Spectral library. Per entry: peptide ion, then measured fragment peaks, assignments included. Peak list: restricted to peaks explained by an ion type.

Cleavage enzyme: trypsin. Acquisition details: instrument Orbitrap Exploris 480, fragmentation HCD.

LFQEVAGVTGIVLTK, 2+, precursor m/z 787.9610
120.0807 55 immonium F
129.1022 22 y1-H2O
147.1128 14 y1
233.1652 47 a2
248.1609 20 y2
258.1089 44 int(QE)
261.1602 27 b2
276.1347 26 int(FQ)
357.1771 22 int(QEV)
361.2450 28 y3
389.2183 33 b3
405.1771 22 int(FQE)
460.3133 33 y4
518.2608 32 b4
630.4183 21 y6
648.8800 17 y13-H2O²⁺
731.4658 46 y7
830.5340 13 y8
887.5555 75 y9
958.5924 100 y10
1057.6614 42 y11
1186.7042 30 y12
Estimated confidence: very strong, 99%

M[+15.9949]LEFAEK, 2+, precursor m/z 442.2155
120.0807 53 immonium F
129.1022 100 y1-H2O
130.0862 58 y1-NH3
147.1127 80 y1
233.1320 71 a2
258.1454 29 y2-H2O
276.1555 24 y2
347.1926 31 y3
410.2159 67 precursor-CH4SO²⁺
494.2603 40 y4
605.2949 27 y5-H2O
623.3032 51 y5
736.3882 21 y6
Estimated confidence: very strong, 99%

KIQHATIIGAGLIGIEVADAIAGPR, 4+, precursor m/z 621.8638
110.0712 14 immonium H
143.1177 39 int(IG-CO)
171.1127 29 int(IG)
175.1190 18 y1
243.1339 13 int(IE)
329.1933 49 y3
400.2303 54 y4
513.3140 37 y5
517.3109 13 b10²⁺
545.8216 88 b11²⁺
584.3507 47 y6
602.3633 62 b12²⁺
658.9070 17 b13²⁺
687.4160 50 b14²⁺
699.3776 76 y7
743.9599 14 b15²⁺
770.4148 100 y8
792.4738 15 b7
808.4820 16 b16²⁺
869.4832 47 y9
998.5243 49 y10
1090.6360 26 b11
1168.6365 16 y12
1203.7222 19 b12
Estimated confidence: very strong, 99%

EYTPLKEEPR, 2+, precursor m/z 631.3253
136.0756 9 immonium Y
175.1190 10 y1
183.1492 13 int(PL-CO)
211.1443 7 int(PL)
255.1456 4 y2-NH3
265.1188 47 a2
272.1722 59 y2
275.1032 12 b2-H2O
293.1136 25 b2
339.2391 6 int(PLK)
376.1504 12 b3-H2O
401.2142 8 y3
434.7481 47 y7²⁺
476.2667 9 y8-H2O²⁺
485.2720 18 y8²⁺
530.2568 20 y4
597.3246 9 int(PLKEE)
622.3194 19 precursor-H2O²⁺
658.3516 34 y5
771.4356 18 y6
868.4880 100 y7
969.5380 19 y8
Estimated confidence: very strong, 99%

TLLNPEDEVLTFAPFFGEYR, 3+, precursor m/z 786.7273
120.0807 66 immonium F
136.0757 7 immonium Y
175.1189 9 y1
187.1442 27 a2
197.1286 7 b2-H2O
215.1391 22 b2
217.1340 11 int(PF-CO)
221.1286 6 int(TF-CO)
228.1341 6 int(LN)
245.1292 12 int(PF)
249.1239 5 int(TF)
328.2222 5 b3
338.1825 11 y2
342.1290 4 int(PED)
442.2669 8 b4
458.2215 18 y7²⁺
471.1714 9 int(PEDE)
524.2457 10 y4
570.2388 8 int(PEDEV)
671.3148 22 y5
766.3596 8 b7-NH3
818.3828 14 y6
898.4110 7 y7-NH3
912.4312 13 b8
915.4355 100 y7
986.4730 21 y8
993.4921 5 b9-H2O
994.4731 6 b9-NH3
1011.4973 12 b9
1133.5404 16 y9
1207.6255 6 b11-H2O
1234.5861 12 y10
Estimated confidence: very strong, 99%

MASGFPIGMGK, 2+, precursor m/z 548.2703
120.0807 96 immonium F
129.1022 26 y1-H2O
130.0861 8 y1-NH3
147.1127 14 y1
159.0764 7 int(AS)
175.0899 72 a2
186.1237 7 y2-H2O
203.0849 32 b2
204.1344 23 y2
268.1660 12 int(PIG)
290.1176 6 b3
292.1290 6 int(SGF)
301.6701 7 y6²⁺
335.1735 15 y3
392.1959 39 y4
399.2058 7 int(PIGM)
505.2798 9 y5
602.3326 100 y6
749.4019 10 y7
806.4222 14 y8
893.4546 41 y9
964.4910 17 y10
Estimated confidence: very strong, 99%